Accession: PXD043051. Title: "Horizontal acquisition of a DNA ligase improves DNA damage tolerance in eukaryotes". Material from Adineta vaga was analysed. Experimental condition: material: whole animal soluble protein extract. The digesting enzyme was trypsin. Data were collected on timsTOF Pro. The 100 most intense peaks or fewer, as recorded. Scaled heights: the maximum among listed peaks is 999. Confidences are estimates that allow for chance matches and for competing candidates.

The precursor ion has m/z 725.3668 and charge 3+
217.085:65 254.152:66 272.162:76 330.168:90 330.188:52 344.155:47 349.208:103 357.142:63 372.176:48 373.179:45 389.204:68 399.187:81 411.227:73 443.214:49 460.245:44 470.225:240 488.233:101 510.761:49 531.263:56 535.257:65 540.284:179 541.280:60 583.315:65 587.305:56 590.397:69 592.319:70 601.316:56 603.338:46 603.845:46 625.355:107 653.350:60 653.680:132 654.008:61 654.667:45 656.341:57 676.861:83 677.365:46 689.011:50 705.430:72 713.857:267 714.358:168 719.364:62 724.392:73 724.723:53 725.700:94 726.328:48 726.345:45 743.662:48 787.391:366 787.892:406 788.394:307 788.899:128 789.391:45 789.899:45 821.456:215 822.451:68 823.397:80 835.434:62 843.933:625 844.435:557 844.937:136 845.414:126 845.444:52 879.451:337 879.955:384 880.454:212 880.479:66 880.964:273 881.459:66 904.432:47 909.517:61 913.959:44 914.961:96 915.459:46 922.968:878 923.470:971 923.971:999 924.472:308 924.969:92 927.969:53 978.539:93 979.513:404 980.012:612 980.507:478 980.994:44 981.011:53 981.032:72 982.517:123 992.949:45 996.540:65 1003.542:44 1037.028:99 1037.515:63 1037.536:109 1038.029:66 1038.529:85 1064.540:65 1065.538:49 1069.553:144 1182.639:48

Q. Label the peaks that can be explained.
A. 349.208 y3 | 625.355 y5 | 982.517 y9 | 1069.553 y10 | 1182.639 y11 | 656.341 y12++ | 713.857 y13++ | 787.391 y14++ | 843.933 y15++ | 879.451 y16++ | 922.968 y17++ | 979.513 y18++ | 1037.028 y19++ | 217.085 b2 | 330.168 b3 | 488.233 b5 | 601.316 b6 | 913.959 y17-H2O++ | 399.187 b4-H2O | 470.225 b5-H2O | 583.315 b6-H2O | 845.414 b8-H2O | 904.432 b17-H2O++ | 719.364 p-H2O+++ | 254.152 internal ISA-H2O | 272.162 internal ISA | 714.358 y13++ isotope | 787.892 y14++ isotope | 788.394 y14++ 2nd isotope | 788.899 y14++ 3rd isotope | 844.435 y15++ isotope | 844.937 y15++ 2nd isotope | 845.444 y15++ 3rd isotope | 879.955 y16++ isotope | 880.454 y16++ 2nd isotope | 923.470 y17++ isotope | 923.971 y17++ 2nd isotope | 924.472 y17++ 3rd isotope | 980.012 y18++ isotope | 980.507 y18++ 2nd isotope | 981.011 y18++ 3rd isotope | 1037.536 y19++ isotope | 1038.029 y19++ 2nd isotope | 1038.529 y19++ 3rd isotope

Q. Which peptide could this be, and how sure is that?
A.
1. TDISALFDELSGGKDYITTK (secure, 99%)